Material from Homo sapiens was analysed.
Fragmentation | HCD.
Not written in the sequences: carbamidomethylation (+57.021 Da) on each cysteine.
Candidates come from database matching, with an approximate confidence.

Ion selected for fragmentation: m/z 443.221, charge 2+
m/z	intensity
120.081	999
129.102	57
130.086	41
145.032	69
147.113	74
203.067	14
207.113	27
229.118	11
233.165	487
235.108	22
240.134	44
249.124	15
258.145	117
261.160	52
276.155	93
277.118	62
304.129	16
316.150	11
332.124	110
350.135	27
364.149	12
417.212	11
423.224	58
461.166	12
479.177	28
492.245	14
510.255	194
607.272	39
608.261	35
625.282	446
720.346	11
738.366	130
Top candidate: FLDSFEK
How sure: favoured, 80%
Runners-up: FIDSFEK [outside chance, 20%]
Explained peaks for the leading candidate:
120.081 immonium F
129.102 y1-H2O
130.086 y1-NH3
147.113 y1
203.067 internal DS
207.113 internal SF-CO
229.118 internal LD
233.165 a2
235.108 internal SF
249.124 internal FE-CO
258.145 y2-H2O
261.160 b2
276.155 y2
277.118 internal FE
316.150 internal LDS
332.124 internal DSF-H2O
350.135 internal DSF
364.149 internal SFE
423.224 y3
479.177 internal DSFE
492.245 y4-H2O
510.255 y4
607.272 y5-H2O
608.261 y5-NH3
625.282 y5
738.366 y6